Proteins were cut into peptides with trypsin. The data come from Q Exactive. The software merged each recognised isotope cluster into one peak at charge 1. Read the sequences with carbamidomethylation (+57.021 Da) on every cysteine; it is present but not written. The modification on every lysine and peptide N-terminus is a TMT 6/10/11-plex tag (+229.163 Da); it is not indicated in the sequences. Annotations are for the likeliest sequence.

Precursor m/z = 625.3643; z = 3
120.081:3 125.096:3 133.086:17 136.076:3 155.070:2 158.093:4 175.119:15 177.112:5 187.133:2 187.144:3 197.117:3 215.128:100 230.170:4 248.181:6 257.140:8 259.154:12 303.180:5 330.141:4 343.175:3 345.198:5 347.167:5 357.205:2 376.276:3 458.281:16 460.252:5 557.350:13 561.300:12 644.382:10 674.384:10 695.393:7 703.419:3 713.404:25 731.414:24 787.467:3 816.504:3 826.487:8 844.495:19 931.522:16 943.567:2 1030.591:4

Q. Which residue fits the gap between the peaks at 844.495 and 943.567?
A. The distance between the peaks is 99.072, which fits the residue mass of valine (V), 99.068.

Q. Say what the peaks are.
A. 175.119 y1 +R; 347.167 y3 +GD; 460.252 y4 +I; 561.300 y5 +T; 674.384 y6 +L; 787.467 y7 +L; 931.522 y9 +SG; 345.198 b1 +D; 458.281 b2 +L; 557.350 b3 +V; 644.382 b4 +S; 731.414 b5 +S; 844.495 b6 +L; 943.567 b7 +V; 1030.591 b8 +S; 158.093 y1-NH3; 330.141 y3-NH3; 713.404 b5-H2O; 826.487 b6-H2O; 703.419 a5; 816.504 a6; 230.170 cleaved tag

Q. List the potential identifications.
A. DLVSSLVSGLLTIGDR - 99%

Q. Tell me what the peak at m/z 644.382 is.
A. The peak at m/z 644.382 belongs to b4, i.e. the first 4 residues (DLVS), charge 1+.